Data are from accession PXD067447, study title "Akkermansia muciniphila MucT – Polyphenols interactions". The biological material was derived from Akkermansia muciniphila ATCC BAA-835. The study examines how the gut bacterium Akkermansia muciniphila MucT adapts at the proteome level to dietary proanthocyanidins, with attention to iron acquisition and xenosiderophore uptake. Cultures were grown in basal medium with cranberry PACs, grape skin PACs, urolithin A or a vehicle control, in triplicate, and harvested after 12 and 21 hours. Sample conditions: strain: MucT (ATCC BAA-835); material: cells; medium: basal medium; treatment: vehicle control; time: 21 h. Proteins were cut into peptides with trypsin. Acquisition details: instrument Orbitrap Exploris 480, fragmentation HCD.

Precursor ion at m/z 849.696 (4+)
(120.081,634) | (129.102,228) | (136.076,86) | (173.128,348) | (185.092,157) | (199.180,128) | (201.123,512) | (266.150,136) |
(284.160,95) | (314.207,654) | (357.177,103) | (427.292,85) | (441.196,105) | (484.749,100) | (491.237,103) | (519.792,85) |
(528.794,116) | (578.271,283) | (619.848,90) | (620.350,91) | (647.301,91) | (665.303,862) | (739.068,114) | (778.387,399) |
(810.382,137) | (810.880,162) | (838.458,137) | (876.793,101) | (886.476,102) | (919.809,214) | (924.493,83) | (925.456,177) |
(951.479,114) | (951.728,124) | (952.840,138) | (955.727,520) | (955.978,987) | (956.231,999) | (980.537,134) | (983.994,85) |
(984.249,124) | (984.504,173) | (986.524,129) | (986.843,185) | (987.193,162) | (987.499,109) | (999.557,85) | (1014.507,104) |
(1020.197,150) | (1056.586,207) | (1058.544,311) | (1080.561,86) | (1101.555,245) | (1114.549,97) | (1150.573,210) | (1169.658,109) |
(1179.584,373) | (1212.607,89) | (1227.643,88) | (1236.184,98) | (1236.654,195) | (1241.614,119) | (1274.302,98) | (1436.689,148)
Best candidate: QLVRYPELGISLDFSKLPLDDAFLSSMQGR (0.90)
PTMs: none
Molecular formula: C153H243N39O46S
Theoretical neutral mass: 3394.7595 Da
Protein: Glucose-6-phosphate isomerase (pgi, B2UNS2)
Location: 10-39
Protein's organism: Akkermansia muciniphila
Observed mass: 3394.755 Da
Identified fragments:
(120.081,634) F immonium | (129.102,228) n/a | (136.076,86) Y immonium | (173.128,348) n/a | (185.092,157) n/a | (199.180,128) n/a | (201.123,512) n/a | (266.150,136) n/a |
(284.160,95) n/a | (314.207,654) ISL internal | (357.177,103) n/a | (427.292,85) n/a | (441.196,105) PLDD internal | (484.749,100) n/a | (491.237,103) y4 | (519.792,85) b9-H2O++ |
(528.794,116) b9++ | (578.271,283) y5 | (619.848,90) b11-H2O++ | (620.350,91) b11-NH3++ | (647.301,91) y6-H2O | (665.303,862) y6 | (739.068,114) n/a | (778.387,399) y7 |
(810.382,137) n/a | (810.880,162) n/a | (838.458,137) n/a | (876.793,101) n/a | (886.476,102) b7 | (919.809,214) n/a | (924.493,83) n/a | (925.456,177) y8 |
(951.479,114) n/a | (951.728,124) n/a | (952.840,138) n/a | (955.727,520) n/a | (955.978,987) n/a | (956.231,999) n/a | (980.537,134) b17++ | (983.994,85) n/a |
(984.249,124) n/a | (984.504,173) n/a | (986.524,129) n/a | (986.843,185) n/a | (987.193,162) n/a | (987.499,109) n/a | (999.557,85) b8 | (1014.507,104) n/a |
(1020.197,150) n/a | (1056.586,207) b9 | (1058.544,311) n/a | (1080.561,86) n/a | (1101.555,245) n/a | (1114.549,97) n/a | (1150.573,210) n/a | (1169.658,109) b10 |
(1179.584,373) n/a | (1212.607,89) n/a | (1227.643,88) b22-NH3++ | (1236.184,98) b22++ | (1236.654,195) n/a | (1241.614,119) n/a | (1274.302,98) n/a | (1436.689,148) y13